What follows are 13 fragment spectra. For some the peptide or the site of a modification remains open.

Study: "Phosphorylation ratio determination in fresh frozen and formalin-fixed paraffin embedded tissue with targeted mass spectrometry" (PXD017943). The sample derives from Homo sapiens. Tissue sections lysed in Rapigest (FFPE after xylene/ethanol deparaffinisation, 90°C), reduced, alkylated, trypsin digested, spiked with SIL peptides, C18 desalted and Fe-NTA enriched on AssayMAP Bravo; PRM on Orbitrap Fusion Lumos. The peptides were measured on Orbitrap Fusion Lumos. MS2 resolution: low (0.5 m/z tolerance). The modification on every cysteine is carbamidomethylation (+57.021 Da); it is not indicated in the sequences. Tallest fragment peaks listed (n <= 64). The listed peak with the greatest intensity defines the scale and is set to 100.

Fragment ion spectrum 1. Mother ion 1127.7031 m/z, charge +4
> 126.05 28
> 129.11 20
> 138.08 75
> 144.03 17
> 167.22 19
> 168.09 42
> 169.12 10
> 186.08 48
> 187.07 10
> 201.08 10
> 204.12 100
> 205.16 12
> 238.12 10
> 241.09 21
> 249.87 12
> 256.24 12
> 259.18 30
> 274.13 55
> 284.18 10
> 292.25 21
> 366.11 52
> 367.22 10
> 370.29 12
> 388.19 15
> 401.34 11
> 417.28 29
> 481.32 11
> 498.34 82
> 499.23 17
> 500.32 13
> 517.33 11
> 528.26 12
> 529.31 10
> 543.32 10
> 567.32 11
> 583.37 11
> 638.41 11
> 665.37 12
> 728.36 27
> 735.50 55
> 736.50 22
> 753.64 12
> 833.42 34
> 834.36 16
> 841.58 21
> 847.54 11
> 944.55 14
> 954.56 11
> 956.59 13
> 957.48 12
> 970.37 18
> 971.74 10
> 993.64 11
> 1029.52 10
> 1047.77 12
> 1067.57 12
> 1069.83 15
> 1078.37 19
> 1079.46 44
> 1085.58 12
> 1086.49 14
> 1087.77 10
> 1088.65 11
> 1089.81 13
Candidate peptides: no reliable match

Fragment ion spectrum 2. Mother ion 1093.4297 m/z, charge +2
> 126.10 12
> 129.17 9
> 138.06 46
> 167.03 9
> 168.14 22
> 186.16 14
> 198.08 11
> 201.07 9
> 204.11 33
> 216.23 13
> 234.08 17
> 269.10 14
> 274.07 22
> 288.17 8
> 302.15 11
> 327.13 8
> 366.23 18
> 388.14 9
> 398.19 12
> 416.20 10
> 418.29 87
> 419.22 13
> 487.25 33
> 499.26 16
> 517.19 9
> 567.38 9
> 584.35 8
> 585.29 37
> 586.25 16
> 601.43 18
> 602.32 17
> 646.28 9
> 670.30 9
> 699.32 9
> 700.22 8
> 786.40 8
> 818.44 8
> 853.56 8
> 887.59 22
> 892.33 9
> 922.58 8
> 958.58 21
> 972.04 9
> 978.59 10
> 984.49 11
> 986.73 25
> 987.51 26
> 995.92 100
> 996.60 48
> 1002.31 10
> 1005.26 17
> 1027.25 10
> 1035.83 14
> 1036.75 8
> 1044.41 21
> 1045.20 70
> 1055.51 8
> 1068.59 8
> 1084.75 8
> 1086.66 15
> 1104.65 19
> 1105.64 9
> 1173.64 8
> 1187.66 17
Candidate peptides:
1. AGSAETESATKAS[Phospho]TDNS[Phospho]PSSK [toss-up, 50%]
2. AGSAETESATKAST[Phospho]DNS[Phospho]PSSK [toss-up, 40%]
These differ only in where the modification sits.
Peak identities (first sequence): 129.17 (b2+ or y1-H2O+), 198.08 (b3-H2O+), 216.23 (b3+), 234.08 (y2+), 269.10 (b4-H2O+), 388.14 (a5+), 398.19 (b5-H2O+), 416.20 (b5+), 418.29 (y4+), 419.22 (y4+ iso1), 487.25 (y5-H3PO4+), 499.26 (b6-H2O+), 517.19 (b6+), 585.29 (y5+), 586.25 (y5+ iso1), 601.43 (y6-H3PO4+), 646.28 (b7+), 699.32 (y6+), 786.40 (b9-H2O+), 984.49 (y9-H3PO4+), 1044.41 (prec-H3PO4++), 1055.51 (y10-H3PO4+), 1084.75 (prec-H2O++), 1086.66 (b12-H2O+), 1104.65 (b12+), 1105.64 (b12+ iso1), 1173.64 (b13-H3PO4+)

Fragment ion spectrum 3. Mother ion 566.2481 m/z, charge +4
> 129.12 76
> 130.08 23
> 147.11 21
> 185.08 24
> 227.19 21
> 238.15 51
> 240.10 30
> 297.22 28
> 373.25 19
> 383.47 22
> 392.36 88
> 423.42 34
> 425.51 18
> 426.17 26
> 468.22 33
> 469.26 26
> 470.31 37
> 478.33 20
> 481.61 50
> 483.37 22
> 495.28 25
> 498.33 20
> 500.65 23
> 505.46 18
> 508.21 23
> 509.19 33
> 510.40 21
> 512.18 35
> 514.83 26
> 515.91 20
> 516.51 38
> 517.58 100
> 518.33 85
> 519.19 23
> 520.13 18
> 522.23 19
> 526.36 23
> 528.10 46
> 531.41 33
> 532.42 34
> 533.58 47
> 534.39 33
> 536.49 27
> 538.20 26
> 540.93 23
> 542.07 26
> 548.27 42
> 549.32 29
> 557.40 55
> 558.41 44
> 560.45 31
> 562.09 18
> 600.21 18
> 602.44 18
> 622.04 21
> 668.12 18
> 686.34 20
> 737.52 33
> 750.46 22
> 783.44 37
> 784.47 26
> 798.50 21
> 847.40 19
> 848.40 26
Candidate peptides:
1. EKT[Phospho]PSPKEEDEEPESPPEK [toss-up, 55%]
2. EKTPS[Phospho]PKEEDEEPESPPEK [toss-up, 45%]
These differ only in where the modification sits.
Peak identities (first sequence): 129.12 (y1-H2O+), 147.11 (y1+), 240.10 (b2-H2O+), 373.25 (y3+), 392.36 (y7++), 470.31 (y4+), 542.07 (prec-H3PO4++++), 557.40 (y5+), 602.44 (b10-H2O++), 686.34 (y6+), 750.46 (b7-H3PO4+), 783.44 (y7+), 848.40 (b7+)

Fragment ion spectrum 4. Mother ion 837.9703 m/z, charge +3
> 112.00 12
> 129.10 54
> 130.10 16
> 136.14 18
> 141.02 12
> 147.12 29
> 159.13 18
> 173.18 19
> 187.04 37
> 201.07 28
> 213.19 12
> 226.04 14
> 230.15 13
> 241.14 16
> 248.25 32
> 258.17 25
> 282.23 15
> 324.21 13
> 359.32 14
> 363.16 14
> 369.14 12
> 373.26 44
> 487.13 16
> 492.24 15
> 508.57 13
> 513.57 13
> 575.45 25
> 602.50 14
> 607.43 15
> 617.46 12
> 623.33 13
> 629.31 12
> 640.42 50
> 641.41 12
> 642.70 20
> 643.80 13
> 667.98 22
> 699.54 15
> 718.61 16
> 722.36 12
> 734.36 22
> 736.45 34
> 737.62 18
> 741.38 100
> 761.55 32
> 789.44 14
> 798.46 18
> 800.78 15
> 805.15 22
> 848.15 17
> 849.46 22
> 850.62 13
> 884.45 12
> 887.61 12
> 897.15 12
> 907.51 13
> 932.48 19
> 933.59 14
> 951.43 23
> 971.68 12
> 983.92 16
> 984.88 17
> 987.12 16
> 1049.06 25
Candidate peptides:
1. SDGVKES[Phospho]S[Phospho]ESTNTT[Phospho]IEDEDTK [long shot, 10%]
2. SDGVKES[Phospho]SES[Phospho]TNTT[Phospho]IEDEDTK [long shot, 5%]
3. S[Phospho]DGVKESS[Phospho]ESTNTT[Phospho]IEDEDTK [long shot, 5%]
4. SDGVKESS[Phospho]ES[Phospho]TNTT[Phospho]IEDEDTK [long shot, 5%]
These differ only in where the modification sits.
Peak identities (first sequence): 129.10 (y1-H2O+), 147.12 (y1+), 248.25 (y2+), 359.32 (b4+), 363.16 (y3+), 487.13 (b5+), 492.24 (y4+), 607.43 (y5+), 623.33 (y10++), 736.45 (y6+), 737.62 (y6+ iso1), 849.46 (y7+), 850.62 (y7+ iso1), 932.48 (y8-H3PO4+ or b8-H2O+)

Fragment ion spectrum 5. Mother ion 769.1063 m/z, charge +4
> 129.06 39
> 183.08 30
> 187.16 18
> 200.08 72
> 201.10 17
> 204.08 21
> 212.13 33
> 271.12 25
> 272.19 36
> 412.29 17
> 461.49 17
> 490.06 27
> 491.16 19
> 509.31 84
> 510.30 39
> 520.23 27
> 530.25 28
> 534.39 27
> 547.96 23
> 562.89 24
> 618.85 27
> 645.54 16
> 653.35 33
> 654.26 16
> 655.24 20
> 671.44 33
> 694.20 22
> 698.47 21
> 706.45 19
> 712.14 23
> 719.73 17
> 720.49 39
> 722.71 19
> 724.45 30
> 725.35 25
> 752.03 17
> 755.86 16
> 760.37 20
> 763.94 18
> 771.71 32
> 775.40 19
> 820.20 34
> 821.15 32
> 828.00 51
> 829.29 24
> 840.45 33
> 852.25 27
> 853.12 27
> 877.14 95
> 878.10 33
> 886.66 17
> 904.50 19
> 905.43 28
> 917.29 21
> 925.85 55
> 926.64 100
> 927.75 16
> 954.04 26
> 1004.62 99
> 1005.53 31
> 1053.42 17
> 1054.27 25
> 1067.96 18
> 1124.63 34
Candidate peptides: no reliable match

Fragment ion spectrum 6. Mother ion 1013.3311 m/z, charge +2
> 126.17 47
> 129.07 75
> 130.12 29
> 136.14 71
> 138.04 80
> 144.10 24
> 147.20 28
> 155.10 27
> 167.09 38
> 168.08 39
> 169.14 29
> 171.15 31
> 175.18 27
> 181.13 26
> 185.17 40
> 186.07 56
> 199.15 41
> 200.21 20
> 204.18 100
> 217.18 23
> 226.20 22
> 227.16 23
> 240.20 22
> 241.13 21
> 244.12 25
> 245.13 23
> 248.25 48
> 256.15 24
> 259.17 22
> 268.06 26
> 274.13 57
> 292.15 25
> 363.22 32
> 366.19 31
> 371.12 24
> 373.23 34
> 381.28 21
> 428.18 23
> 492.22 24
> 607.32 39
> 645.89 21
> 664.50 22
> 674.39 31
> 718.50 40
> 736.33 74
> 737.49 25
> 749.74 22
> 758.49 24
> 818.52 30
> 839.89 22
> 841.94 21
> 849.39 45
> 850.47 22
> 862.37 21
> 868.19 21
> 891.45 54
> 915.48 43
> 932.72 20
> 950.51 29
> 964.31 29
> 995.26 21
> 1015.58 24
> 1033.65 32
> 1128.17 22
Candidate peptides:
1. ESS[Phospho]ES[Phospho]T[Phospho]NTTIEDEDTK [long shot, 15%]
2. ES[Phospho]S[Phospho]ES[Phospho]TNTTIEDEDTK [long shot, 15%]
3. ESS[Phospho]ES[Phospho]TNT[Phospho]TIEDEDTK [long shot, 15%]
4. ES[Phospho]S[Phospho]ESTNT[Phospho]TIEDEDTK [long shot, 10%]
These differ only in where the modification sits.
Peak identities (first sequence): 129.07 (y1-H2O+), 147.20 (y1+), 199.15 (b2-H2O+), 217.18 (b2+), 248.25 (y2+), 363.22 (y3+), 366.19 (b3-H2O+), 492.22 (y4+), 607.32 (y5+), 736.33 (y6+), 737.49 (y6+ iso1), 849.39 (y7+), 850.47 (y7+ iso1), 950.51 (y8+), 964.31 (prec-H3PO4++)

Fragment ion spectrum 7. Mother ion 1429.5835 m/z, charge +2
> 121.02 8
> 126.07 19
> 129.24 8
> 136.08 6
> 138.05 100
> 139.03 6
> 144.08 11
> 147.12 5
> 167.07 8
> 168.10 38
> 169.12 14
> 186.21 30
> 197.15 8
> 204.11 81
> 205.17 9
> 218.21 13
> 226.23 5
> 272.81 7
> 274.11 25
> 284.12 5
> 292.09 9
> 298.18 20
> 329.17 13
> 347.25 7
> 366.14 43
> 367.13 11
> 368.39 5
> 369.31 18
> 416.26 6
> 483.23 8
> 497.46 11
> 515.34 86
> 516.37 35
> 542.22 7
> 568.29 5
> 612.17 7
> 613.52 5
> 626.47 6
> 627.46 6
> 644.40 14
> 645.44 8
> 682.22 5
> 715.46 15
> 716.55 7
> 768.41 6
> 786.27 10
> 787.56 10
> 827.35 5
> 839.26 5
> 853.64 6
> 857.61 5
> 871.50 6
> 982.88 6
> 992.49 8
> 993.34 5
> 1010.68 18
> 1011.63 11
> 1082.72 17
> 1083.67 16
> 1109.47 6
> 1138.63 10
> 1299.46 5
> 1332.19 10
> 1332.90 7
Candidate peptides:
1. AEGAAT[Phospho]EEEGTPKES[Phospho]EPQAAAEPAEAK [toss-up, 55%]
2. AEGAATEEEGT[Phospho]PKES[Phospho]EPQAAAEPAEAK [long shot, 30%]
3. AEGAAT[Phospho]EEEGT[Phospho]PKESEPQAAAEPAEAK [long shot, 10%]
These differ only in where the modification sits.
Peak identities (first sequence): 129.24 (y1-H2O+), 147.12 (y1+), 218.21 (y2+), 329.17 (b4+), 347.25 (y3+), 483.23 (b6-H3PO4+), 515.34 (y5+), 516.37 (y5+ iso1), 626.47 (y6-H2O+), 644.40 (y6+), 682.22 (a7+), 715.46 (y7+), 716.55 (y7+ iso1), 768.41 (y8-H2O+), 786.27 (y8+), 839.26 (b8+), 857.61 (y9+), 1010.68 (y19++), 1082.72 (y11+), 1109.47 (b11-NH3+)

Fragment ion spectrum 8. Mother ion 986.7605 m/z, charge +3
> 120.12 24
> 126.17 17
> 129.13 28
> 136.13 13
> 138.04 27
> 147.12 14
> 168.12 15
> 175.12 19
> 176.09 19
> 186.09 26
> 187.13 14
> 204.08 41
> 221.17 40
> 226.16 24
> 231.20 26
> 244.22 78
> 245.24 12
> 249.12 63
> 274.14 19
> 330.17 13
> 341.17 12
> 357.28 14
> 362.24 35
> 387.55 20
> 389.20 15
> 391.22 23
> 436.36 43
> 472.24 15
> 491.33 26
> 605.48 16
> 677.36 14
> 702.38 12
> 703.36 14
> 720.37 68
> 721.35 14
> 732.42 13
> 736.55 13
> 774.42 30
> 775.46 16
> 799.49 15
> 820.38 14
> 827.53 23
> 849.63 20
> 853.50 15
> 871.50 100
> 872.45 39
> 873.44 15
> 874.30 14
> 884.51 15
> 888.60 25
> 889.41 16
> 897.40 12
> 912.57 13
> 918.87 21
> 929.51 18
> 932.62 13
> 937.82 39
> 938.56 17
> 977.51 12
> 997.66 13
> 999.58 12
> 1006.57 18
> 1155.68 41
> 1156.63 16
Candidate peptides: not identified

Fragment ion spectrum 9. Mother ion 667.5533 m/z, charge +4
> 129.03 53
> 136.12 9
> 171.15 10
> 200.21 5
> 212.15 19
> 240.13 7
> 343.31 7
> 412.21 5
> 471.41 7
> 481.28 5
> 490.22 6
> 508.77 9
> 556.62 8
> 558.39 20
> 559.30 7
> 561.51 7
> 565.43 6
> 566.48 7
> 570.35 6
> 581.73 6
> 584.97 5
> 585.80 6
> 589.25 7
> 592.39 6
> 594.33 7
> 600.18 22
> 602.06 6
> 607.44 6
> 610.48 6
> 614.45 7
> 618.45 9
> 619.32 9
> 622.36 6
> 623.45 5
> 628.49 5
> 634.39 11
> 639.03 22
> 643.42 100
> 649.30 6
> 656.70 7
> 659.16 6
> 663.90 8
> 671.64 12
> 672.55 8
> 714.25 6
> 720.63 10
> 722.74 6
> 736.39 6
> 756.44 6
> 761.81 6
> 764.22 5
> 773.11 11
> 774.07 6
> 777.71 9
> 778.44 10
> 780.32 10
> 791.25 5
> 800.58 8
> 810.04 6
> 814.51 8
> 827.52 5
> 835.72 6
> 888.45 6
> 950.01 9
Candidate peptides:
1. KANDESNEHSDVIDSQELSKVS[Phospho]R [very likely, 90%]
2. KANDESNEHSDVIDSQELS[Phospho]KVSR [long shot, 5%]
These differ only in where the modification sits.
Modified residues: phosphorylation on S22
Precursor error: +0.7 ppm
Share of listed intensity explained: 33%
Peak identities (first sequence): 200.21 (b2+), 343.31 (y3-H3PO4+), 412.21 (b4-NH3+), 471.41 (y4-H3PO4+), 558.39 (b5+ or y5-H3PO4+), 622.36 (y11-H3PO4++), 643.42 (prec-H3PO4++++), 663.90 (b12++), 720.63 (b13++ or y12++), 773.11 (y14-H3PO4++), 777.71 (b14++), 800.58 (y7-H3PO4+), 888.45 (b8+), 950.01 (b17++)

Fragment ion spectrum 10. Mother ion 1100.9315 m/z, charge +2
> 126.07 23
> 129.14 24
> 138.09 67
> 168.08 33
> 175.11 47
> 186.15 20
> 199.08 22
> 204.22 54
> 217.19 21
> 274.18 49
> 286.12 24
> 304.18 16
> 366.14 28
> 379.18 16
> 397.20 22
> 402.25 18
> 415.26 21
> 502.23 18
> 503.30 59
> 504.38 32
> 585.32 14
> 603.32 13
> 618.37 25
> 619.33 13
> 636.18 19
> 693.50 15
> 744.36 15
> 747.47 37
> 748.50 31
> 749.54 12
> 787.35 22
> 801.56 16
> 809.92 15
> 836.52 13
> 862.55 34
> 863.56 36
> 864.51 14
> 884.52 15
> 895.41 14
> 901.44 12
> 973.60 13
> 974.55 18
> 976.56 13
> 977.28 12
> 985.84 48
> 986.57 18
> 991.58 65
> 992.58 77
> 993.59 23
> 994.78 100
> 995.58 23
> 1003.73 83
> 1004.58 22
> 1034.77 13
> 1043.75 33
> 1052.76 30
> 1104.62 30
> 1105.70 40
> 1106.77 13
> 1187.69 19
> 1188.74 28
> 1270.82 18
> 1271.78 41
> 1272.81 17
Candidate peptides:
1. ESSES[Phospho]TNTT[Phospho]IEDEDTKVR [long shot, 25%]
2. ESSES[Phospho]T[Phospho]NTTIEDEDTKVR [long shot, 20%]
3. ESSES[Phospho]TNT[Phospho]TIEDEDTKVR [long shot, 15%]
4. ESSEST[Phospho]NTT[Phospho]IEDEDTKVR [long shot, 10%]
These differ only in where the modification sits.
Peak identities (first sequence): 175.11 (y1+), 199.08 (b2-H2O+), 217.19 (b2+), 274.18 (y2+), 286.12 (b3-H2O+), 304.18 (b3+), 402.25 (y3+), 415.26 (b4-H2O+), 502.23 (b5-H3PO4+), 503.30 (y4+), 603.32 (b6-H3PO4+), 618.37 (y5+), 619.33 (y5+ iso1), 747.47 (y6+), 787.35 (a7+), 801.56 (y13++), 862.55 (y7+), 974.55 (y8-NH3+), 991.58 (y8+), 1104.62 (y9+), 1187.69 (y10-H3PO4+)

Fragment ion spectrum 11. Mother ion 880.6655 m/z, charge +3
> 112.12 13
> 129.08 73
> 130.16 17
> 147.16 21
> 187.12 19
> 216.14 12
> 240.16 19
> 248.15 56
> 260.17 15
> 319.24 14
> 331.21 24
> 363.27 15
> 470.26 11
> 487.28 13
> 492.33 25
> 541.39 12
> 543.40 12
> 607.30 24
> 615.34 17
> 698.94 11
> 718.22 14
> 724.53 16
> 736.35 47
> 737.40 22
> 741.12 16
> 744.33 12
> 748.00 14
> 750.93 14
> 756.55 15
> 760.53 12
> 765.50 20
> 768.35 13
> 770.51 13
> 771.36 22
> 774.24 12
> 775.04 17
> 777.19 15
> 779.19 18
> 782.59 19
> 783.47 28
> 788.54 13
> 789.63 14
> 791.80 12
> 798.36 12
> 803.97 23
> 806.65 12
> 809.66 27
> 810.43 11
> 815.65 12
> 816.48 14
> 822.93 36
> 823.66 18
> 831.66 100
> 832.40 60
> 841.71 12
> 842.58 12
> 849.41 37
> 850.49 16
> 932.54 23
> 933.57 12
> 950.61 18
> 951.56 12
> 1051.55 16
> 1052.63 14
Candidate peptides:
1. KSDGVKES[Phospho]S[Phospho]ES[Phospho]TNTTIEDEDTK [long shot, 30%]
2. KSDGVKES[Phospho]SES[Phospho]T[Phospho]NTTIEDEDTK [long shot, 20%]
3. KSDGVKESS[Phospho]ES[Phospho]T[Phospho]NTTIEDEDTK [long shot, 20%]
4. KSDGVKES[Phospho]S[Phospho]EST[Phospho]NTTIEDEDTK [long shot, 15%]
These differ only in where the modification sits.
Peak identities (first sequence): 129.08 (y1-H2O+), 147.16 (y1+), 216.14 (b2+), 248.15 (y2+), 331.21 (b3+), 363.27 (y3+), 470.26 (b5-NH3+), 487.28 (b5+), 492.33 (y4+), 607.30 (y5+), 615.34 (b6+), 736.35 (y6+), 737.40 (y6+ iso1), 744.33 (b7+), 816.48 (y14-H3PO4++), 832.40 (y7-NH3+ or b21+++), 849.41 (y7+), 850.49 (y7+ iso1), 950.61 (y8+), 951.56 (y8+ iso1), 1051.55 (y9+), 1052.63 (y9+ iso1)

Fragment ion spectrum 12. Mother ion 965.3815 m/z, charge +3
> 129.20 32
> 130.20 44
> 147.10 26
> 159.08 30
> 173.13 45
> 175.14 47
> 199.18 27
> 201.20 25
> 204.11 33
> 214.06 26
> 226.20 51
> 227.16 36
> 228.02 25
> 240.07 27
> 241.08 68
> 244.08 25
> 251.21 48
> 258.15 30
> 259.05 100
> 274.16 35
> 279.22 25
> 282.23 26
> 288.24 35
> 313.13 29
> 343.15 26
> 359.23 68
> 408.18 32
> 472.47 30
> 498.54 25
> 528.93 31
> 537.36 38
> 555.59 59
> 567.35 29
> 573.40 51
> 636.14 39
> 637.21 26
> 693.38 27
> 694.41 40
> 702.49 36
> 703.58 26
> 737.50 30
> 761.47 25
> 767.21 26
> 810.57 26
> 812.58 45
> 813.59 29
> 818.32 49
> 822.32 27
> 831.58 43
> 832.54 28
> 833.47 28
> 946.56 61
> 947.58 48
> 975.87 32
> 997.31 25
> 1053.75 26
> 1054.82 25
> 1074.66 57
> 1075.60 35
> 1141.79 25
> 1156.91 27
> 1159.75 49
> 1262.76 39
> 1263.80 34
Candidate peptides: none found

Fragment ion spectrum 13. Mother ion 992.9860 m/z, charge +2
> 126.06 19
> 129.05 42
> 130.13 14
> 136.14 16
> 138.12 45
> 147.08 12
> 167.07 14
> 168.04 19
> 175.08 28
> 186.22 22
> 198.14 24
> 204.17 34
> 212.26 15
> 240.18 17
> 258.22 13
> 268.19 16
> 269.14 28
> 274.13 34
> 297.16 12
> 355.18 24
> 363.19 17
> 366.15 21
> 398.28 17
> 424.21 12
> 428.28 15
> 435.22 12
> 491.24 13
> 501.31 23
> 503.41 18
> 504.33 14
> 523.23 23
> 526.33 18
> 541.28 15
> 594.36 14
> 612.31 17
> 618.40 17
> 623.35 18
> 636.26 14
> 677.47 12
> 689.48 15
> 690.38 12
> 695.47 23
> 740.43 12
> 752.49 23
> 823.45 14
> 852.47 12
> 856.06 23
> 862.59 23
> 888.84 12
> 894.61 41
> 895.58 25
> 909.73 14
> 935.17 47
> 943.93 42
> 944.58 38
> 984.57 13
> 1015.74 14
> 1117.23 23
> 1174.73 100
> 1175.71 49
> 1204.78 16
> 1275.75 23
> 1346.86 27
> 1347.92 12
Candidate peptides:
1. S[Phospho]PTSSVATPSSTISTPTKR [very likely, 95%]
Modified residues: phosphorylation on S1
Precursor error: +3.0 ppm
Share of listed intensity explained: 32%
Peak identities: 167.07 (b2-H3PO4+), 175.08 (y1+), 268.19 (b3-H3PO4+), 355.18 (b4-H3PO4+), 366.15 (b3+), 435.22 (b4-H2O+), 501.31 (y4+), 541.28 (b6-H3PO4+), 612.31 (b7-H3PO4+), 689.48 (y6+), 909.73 (y18++), 943.93 (prec-H3PO4++), 1174.73 (y11+), 1175.71 (y11+ iso1), 1275.75 (y12+), 1346.86 (y13+), 1347.92 (y13+ iso1)